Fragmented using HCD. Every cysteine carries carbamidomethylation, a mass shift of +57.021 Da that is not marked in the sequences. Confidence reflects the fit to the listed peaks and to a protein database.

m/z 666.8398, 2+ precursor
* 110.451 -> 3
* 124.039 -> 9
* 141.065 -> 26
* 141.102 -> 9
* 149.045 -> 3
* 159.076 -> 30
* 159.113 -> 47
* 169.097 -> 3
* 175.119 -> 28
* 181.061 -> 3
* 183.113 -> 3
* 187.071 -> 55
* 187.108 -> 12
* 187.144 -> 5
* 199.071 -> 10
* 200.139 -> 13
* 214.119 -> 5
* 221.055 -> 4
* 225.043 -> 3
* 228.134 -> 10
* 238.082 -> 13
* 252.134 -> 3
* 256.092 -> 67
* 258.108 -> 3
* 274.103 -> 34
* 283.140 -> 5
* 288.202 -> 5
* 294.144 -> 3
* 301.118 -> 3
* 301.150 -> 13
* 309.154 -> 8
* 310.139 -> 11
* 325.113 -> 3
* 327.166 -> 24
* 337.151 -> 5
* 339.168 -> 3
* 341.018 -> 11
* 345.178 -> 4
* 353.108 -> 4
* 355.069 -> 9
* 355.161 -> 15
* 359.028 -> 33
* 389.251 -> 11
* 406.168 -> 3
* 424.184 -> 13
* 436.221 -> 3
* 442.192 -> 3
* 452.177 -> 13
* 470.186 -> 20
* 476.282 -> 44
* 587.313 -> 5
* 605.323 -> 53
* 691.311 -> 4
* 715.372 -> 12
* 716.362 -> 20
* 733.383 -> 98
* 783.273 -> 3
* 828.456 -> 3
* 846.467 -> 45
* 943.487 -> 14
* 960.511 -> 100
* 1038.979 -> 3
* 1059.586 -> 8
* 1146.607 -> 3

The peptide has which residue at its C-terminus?
Residue: arginine (R).

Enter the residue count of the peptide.
The peptide is 12 residues long.

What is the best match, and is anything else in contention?
GESVNLQESTLR
Confidence: near certain

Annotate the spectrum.
a2 159.076 | internal SV-CO 159.113 | internal SV-H2O 169.097 | y1 175.119 | b2 187.071 | internal SV 187.108 | internal NL-CO 200.139 | internal VN 214.119 | internal NL 228.134 | b3-H2O 256.092 | internal QE 258.108 | b3 274.103 | internal SVN-H2O 283.140 | y2 288.202 | internal SVN 301.150 | b4-H2O 355.161 | y3 389.251 | b5-NH3 470.186 | y4 476.282 | y5-H2O 587.313 | y5 605.323 | y6-H2O 715.372 | y6-NH3 716.362 | y6 733.383 | y7-H2O 828.456 | y7 846.467 | y8-NH3 943.487 | y8 960.511 | y9 1059.586 | y10 1146.607

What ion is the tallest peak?
The peak at m/z 960.511 is the ion y8, which here means the last 8 residues (NLQESTLR), charge 1+.

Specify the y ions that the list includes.
y1, y2, y3, y4, y5, y6, y7, y8, y9 and y10.

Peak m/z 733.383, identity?
The peak at m/z 733.383 belongs to y6, i.e. the last 6 residues (QESTLR), charge 1+.

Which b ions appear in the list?
b2 and b3.